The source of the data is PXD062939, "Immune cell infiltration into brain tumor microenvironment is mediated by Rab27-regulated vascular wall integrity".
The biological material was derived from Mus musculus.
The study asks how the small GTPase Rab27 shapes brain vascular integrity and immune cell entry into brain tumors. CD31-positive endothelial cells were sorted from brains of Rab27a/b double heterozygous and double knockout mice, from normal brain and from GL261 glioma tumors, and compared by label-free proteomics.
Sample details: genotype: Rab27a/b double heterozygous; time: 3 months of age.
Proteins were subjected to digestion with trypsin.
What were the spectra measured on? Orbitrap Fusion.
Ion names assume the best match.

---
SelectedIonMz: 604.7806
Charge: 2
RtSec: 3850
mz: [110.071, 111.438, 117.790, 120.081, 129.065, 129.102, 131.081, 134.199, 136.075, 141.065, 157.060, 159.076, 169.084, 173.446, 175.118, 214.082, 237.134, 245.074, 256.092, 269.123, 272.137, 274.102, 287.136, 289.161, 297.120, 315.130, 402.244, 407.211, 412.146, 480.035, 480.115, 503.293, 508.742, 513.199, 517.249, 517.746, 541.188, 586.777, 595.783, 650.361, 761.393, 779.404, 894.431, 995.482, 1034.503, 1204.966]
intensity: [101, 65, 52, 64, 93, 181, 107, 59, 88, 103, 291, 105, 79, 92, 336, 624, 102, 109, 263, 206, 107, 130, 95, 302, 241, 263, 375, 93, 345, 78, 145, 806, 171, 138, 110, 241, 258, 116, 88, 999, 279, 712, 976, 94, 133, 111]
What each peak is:
y1	175.118
y2	289.161
y3	402.244
y4	503.293
y5	650.361
y6	779.404
y7	894.431
y8	995.482
b2	157.060
b3	214.082
b4	315.130
y2-NH3	272.137
y6-H2O	761.393
y9-H2O++	517.746
b4-H2O	297.120
b5-H2O	412.146
b6-H2O	541.188
a2	129.065
a4	287.136
int. GT-CO	131.081
int. GT-H2O	141.065
int. GT	159.076
int. DE	245.074
int. GTD-H2O	256.092
int. GTD	274.102
immonium F	120.081
Ranked matches:
1. [Formyl]-GAGTDEFTLNR (90%)
Mods: formylation on the N-terminus
Chemical formula: C50H77N15O20
Calculated mass: 1207.5469 Da
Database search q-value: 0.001
Organism: Mus musculus
Stretches of unproven order: G1-A2